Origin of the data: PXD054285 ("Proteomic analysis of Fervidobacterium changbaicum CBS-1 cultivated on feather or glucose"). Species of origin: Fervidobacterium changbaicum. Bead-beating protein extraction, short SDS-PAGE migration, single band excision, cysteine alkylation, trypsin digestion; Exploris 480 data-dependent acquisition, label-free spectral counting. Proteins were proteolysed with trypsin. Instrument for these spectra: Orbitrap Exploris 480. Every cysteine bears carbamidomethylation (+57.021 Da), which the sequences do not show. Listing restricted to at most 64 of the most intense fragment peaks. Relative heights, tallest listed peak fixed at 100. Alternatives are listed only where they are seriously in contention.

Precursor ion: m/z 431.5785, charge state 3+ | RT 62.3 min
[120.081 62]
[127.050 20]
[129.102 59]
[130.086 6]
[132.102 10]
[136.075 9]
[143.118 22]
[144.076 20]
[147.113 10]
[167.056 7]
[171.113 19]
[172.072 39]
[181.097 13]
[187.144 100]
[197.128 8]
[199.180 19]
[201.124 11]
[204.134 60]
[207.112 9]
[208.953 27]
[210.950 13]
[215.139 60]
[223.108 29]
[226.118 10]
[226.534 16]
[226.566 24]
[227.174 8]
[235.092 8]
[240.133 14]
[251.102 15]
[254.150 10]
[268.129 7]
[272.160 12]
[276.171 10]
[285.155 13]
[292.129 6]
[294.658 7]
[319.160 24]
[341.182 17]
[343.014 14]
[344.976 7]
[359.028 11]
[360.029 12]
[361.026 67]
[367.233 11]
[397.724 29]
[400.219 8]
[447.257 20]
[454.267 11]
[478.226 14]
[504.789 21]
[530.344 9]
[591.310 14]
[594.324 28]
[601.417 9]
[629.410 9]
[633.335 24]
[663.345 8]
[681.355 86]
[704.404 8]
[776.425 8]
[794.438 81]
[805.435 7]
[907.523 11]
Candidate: NGLTLLSFKDGK
Reliability: high, 99%
Other candidates: none close
Modified residues: none
Molecular formula: C58H97N15O18
Error: +0.1 ppm
Share of listed intensity explained: 67%
Source protein: LysM peptidoglycan-binding domain-containing protein (CBS1_02480, A0ABX5QQW4)
Position in protein: 411-422
Taxon: Fervidobacterium changbaicum
Neutral mass: 1291.714 Da
Interpreted peaks: 147.113 -> y1, 204.134 -> y2, 319.160 -> y3, 447.257 -> y4, 594.324 -> y5, 681.355 -> y6, 341.182 -> y6^2, 794.438 -> y7, 397.724 -> y7^2, 907.523 -> y8, 454.267 -> y8^2, 504.789 -> y9^2, 172.072 -> b2, 285.155 -> b3, 129.102 -> y1-H2O, 130.086 -> y1-NH3, 663.345 -> y6-H2O, 776.425 -> y7-H2O, 268.129 -> b3-NH3, 144.076 -> a2, 143.118 -> internal GL-CO, 171.113 -> internal GL, 187.144 -> internal LT-CO, 197.128 -> internal LT-H2O, 199.180 -> internal LL-CO, 201.124 -> internal LS, 215.139 -> internal LT, 227.174 -> internal LL, 254.150 -> internal GLT-H2O, 272.160 -> internal GLT, 276.171 -> internal FK, 478.226 -> internal SFKD, 120.081 -> imm F